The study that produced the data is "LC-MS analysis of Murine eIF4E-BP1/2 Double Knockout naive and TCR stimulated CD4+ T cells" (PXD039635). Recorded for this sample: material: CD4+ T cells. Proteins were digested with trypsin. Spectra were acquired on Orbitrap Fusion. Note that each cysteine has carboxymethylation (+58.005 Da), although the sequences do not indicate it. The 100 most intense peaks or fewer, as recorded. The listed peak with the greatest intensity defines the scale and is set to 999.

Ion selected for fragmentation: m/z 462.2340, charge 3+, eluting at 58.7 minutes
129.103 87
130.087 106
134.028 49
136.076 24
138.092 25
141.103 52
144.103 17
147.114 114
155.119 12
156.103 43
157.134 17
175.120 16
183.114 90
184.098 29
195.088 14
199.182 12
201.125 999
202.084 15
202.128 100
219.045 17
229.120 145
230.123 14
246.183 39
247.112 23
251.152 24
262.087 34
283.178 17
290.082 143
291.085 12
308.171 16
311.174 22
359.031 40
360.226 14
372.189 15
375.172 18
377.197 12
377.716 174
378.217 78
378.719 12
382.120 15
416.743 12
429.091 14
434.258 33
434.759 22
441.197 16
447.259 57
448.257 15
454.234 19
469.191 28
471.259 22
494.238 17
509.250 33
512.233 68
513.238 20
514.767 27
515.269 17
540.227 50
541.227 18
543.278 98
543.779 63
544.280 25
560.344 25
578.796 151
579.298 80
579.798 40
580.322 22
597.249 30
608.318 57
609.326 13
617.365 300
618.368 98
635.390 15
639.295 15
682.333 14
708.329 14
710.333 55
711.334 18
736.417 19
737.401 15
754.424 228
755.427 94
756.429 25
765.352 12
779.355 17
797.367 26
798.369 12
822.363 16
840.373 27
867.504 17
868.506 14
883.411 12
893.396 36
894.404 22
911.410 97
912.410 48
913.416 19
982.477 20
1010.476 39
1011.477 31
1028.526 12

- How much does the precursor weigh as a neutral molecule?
  Result 1383.680 Da; calc: (m/z − 1.00728) × 3.

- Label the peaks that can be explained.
  147.11  y1
246.18  y2
360.23  y3
447.26  y4
560.34  y5
617.37  y6
754.42  y7
377.72  y7++
867.50  y8
434.26  y8++
1028.53  y9
514.77  y9++
543.28  y10++
578.80  y11++
229.12  b2
129.10  y1-H2O
130.09  y1-NH3
736.42  y7-H2O
737.40  y7-NH3
201.13  a2
195.09  internal HG
202.08  internal SN
219.05  internal GC
251.15  internal IH
290.08  internal AGC
308.17  internal IHG
372.19  internal GLSN
469.19  internal GCIH
202.13  a2 M+1
230.12  b2 M+1
291.09  internal AGC M+1
378.22  y7++ M+1
378.72  y7++ M+2
434.76  y8++ M+1
515.27  y9++ M+1
543.78  y10++ M+1
544.28  y10++ M+2
579.30  y11++ M+1
579.80  y11++ M+2
618.37  y6 M+1
755.43  y7 M+1
756.43  y7 M+2
868.51  y8 M+1

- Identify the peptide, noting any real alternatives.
  1. DLAGCIHGLSNVK, 99%

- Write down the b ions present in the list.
  b2.

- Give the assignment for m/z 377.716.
  What appears at m/z 377.716 is y7++, namely the last 7 residues (HGLSNVK), charge 2+.

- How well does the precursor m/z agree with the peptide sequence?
  Calculated m/z: 462.2345; error: -1.1 ppm.